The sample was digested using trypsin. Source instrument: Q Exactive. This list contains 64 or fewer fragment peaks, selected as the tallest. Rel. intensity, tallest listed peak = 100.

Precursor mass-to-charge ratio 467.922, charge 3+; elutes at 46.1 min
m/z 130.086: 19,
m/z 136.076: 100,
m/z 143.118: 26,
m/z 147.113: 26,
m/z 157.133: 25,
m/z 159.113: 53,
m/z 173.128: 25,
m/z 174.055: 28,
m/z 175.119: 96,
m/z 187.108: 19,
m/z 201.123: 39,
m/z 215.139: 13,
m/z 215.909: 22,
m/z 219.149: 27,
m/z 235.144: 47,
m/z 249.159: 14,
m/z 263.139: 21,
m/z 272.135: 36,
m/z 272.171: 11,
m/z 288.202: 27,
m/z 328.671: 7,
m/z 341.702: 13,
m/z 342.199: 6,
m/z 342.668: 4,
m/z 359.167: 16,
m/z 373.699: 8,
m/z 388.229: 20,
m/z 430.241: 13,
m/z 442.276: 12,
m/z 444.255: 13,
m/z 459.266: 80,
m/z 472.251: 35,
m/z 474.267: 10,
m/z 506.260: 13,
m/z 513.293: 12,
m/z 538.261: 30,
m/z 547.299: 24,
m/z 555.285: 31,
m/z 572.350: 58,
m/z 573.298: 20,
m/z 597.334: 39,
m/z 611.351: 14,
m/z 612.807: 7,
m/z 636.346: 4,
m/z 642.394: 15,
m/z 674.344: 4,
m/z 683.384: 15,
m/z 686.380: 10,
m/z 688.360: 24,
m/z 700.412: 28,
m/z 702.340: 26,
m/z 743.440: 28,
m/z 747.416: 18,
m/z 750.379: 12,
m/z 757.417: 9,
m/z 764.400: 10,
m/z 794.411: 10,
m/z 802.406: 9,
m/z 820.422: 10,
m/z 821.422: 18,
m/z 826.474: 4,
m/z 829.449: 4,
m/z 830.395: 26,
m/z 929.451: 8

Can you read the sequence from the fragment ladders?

Precursor at m/z 467.922 and 3+, hence neutral mass 1400.744 Da.

y ladder from the C-terminus, baseline water + proton = 19.018:
y1 175.119: +156.101 = R
y3 388.229: +213.110 = possibly G + R, or N + V
y4 459.266: +71.037 = A
y5 572.350: +113.084 = L/I
y6 700.412: +128.062 = Q
y7 829.449: +129.037 = E
Remainder from the last y ion to MH+: 572.30 = unidentified residues

b series | from N-terminus | start H+ (1.007):
b2 272.135: +271.128 = possibly D + R
b3 359.167: +87.032 = S
b4 472.251: +113.084 = L/I
b5 573.298: +101.047 = T
b6 702.340: +129.042 = E
b7 830.395: +128.055 = Q

These singly charged ions give only part of the sequence: {271.128}SLTEQLA{213.110}R. Each L may be isoleucine.

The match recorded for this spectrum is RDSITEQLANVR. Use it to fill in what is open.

271.128 = RD (calculated 271.128)
213.110 = NV (calculated 213.111)
Whole peptide: calculated 1400.737 Da, measured 1400.744.

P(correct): 99%
Explained peaks:
y1 175.119
b2 272.135
y6-NH3^2 342.199
b6-H2O^2 342.668
b3 359.167
y3 388.229
a4 444.255
y4 459.266
b4 472.251
y9-H2O^2 513.293
b5-H2O 555.285
y5 572.350
b5 573.298
a6 674.344
y6-NH3 683.384
y6 700.412
b6 702.340
a7 802.406
y7 829.449
b7 830.395